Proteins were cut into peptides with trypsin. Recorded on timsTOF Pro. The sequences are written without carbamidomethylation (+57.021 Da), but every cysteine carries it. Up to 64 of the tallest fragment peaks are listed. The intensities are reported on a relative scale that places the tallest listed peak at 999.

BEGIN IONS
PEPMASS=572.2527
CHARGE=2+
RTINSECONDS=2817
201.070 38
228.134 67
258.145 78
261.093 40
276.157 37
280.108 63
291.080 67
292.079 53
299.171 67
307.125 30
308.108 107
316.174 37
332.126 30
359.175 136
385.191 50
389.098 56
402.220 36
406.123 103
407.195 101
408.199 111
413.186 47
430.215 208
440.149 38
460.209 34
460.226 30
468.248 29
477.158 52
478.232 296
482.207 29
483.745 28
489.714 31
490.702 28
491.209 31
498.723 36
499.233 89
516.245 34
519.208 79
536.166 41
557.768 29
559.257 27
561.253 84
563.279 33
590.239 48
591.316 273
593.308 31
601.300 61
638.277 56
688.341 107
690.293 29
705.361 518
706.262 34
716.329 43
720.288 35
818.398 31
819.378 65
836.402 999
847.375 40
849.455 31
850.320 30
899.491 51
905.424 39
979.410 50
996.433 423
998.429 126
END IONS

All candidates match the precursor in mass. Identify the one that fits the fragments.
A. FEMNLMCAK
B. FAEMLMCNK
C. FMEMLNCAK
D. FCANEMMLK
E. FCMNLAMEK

FCMNLAMEK (E). Matched b and y ions per candidate: 2 for A, 2 for B, 2 for C, 4 for D and 9 for E.

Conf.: 99%
Ions assigned: {"int(NL)": 228.134, "y2-H2O": 258.145, "int(ME)": 261.093, "y2": 276.157, "a2": 280.108, "int(CM)": 292.079, "int(NLA)": 299.171, "b2": 308.108, "int(AME)": 332.126, "int(MNL)": 359.175, "int(CMN)": 406.123, "y3": 407.195, "int(MNLA)": 430.215, "y4-H2O": 460.226, "y4": 478.232, "y8-H2O++": 489.714, "y8++": 498.723, "int(CMNL)": 519.208, "b4-NH3": 536.166, "y5": 591.316, "y6-NH3": 688.341, "y6": 705.361, "b6-NH3": 720.288, "y7-H2O": 818.398, "y7-NH3": 819.378, "y7": 836.402, "y8-NH3": 979.410, "y8": 996.433}